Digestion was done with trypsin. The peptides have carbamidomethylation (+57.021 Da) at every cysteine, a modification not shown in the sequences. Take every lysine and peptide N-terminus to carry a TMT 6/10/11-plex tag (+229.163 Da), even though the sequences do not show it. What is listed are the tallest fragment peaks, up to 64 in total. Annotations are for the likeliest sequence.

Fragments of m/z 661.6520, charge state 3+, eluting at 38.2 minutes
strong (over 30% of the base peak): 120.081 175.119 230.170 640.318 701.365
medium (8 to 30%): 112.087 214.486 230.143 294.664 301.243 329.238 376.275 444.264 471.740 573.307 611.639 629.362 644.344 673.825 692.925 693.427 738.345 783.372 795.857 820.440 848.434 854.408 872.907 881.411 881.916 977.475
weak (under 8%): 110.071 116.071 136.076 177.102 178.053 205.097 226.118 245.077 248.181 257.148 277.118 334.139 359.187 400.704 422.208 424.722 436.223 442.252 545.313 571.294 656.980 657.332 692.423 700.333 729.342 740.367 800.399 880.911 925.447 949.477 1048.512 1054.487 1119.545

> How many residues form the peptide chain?
Residue count: 15.

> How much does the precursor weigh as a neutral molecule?
1981.934 Da, found by subtracting 1.00728 from the m/z and multiplying the difference by 3.

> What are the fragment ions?
175.119 y1
230.143 y3^2
294.664 y4^2
359.187 y5^2
329.238 b1
444.264 b2
573.307 b3
644.344 b4
701.365 b5
848.434 b6
977.475 b7
1048.512 b8
1119.545 b9
442.252 y3-NH3
571.294 y4-NH3
700.333 y5-NH3
800.399 y6-CH4SO
301.243 a1
545.313 a3
820.440 a6
949.477 a7
640.318 precursor-CH4SO^3
177.102 internal GF-CO
205.097 internal GF
245.077 internal DE
277.118 internal FE
334.139 internal GFE
112.087 R-NH3 immonium
120.081 F immonium
230.170 whole tag

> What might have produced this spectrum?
{"VDEAGFEAAM[Oxidation]EEQRR": "confident, 99%"}

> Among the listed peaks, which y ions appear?
y1, y3, y4 and y5.

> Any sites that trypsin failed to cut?
1 found, after R14.

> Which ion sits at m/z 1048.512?
m/z 1048.512 = b8; the first 8 residues (VDEAGFEA), charge 1+.

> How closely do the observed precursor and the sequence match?
The calculated m/z is 661.6528, so the error is -1.2 ppm.